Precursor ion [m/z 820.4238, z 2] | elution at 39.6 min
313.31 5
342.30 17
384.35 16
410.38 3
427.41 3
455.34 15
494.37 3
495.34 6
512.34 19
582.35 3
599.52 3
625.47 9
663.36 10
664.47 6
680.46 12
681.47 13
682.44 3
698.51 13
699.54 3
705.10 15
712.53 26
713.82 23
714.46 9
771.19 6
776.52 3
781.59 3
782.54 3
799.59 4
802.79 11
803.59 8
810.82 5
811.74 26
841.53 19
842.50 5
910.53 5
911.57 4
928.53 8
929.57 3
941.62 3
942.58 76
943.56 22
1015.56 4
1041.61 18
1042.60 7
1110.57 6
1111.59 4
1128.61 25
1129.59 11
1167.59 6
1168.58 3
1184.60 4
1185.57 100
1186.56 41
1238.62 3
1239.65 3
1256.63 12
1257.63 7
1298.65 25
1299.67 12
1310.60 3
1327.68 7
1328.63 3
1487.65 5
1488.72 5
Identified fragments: {"y2": 313.31, "b3": 342.30, "y3": 384.35, "a4": 427.41, "b4": 455.34, "y4 or b5": 512.34, "b6-17": 582.35, "b6": 599.52, "y5": 625.47, "b7-18": 680.46, "b7-17": 681.47, "b7-17 M+1": 682.44, "b7": 698.51, "b7 M+1": 699.54, "y13-18(2+)": 705.10, "y6": 712.53, "y13(2+)": 713.82, "y14(2+)": 771.19, "b8-18": 781.59, "b8": 799.59, "parent-18(2+)": 811.74, "y7": 841.53, "y7 M+1": 842.50, "b9-18": 910.53, "b9": 928.53, "b9 M+1": 929.57, "y8": 942.58, "y8 M+1": 943.56, "b10": 1015.56, "y9": 1041.61, "y9 M+1": 1042.60, "y10 or b11": 1128.61, "y11-18": 1167.59, "y11": 1185.57, "y11 M+1": 1186.56, "b12-18": 1238.62, "b12": 1256.63, "b12 M+1": 1257.63, "y12": 1298.65, "y12 M+1": 1299.67, "b13-17": 1310.60, "b13": 1327.68, "b13 M+1": 1328.63, "b14": 1487.65, "b14 M+1": 1488.72}
Top candidate: VNQIGSVTESLQAC(cam)K(+6) (good)
PTMs: carbamidomethylation on C14 and a heavy SILAC label on K15; Elemental formula: C61[13C]6H116N20O25S; Precursor mass error: -0.7 ppm; Bonds covered: 12 of 14; Precursor neutral mass: 1638.833 Da; Order taken from the database: G5-S6, L11-Q12

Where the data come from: Biological source: Homo sapiens. Insertional ChIP (iChIP) was used to identify proteins binding to the p16INK4A gene in the human colon cancer cell line HCT116. A LexA-binding element was knocked into the p16INK4A promoter, a 3xFLAG-tagged LexA DNA-binding domain was expressed, and heavy and light SILAC-labelled cells were mixed, immunoprecipitated with anti-FLAG and analysed by LC-MS/MS. SILAC heavy/light cells mixed, anti-FLAG iChIP, short SDS-PAGE cut into 6 gel pieces, in-gel trypsin digestion; nano-LC C18 reversed phase on LTQ Orbitrap Velos. Conditions of this sample: strain: HCT116; material: cells; treatment: anti-FLAG immunoprecipitation (iChIP of p16INK4A locus). Cleavage enzyme: trypsin. Data were collected with CID fragmentation on LTQ Orbitrap Velos. Fragments were measured at unit resolution, so match them within 0.5 m/z.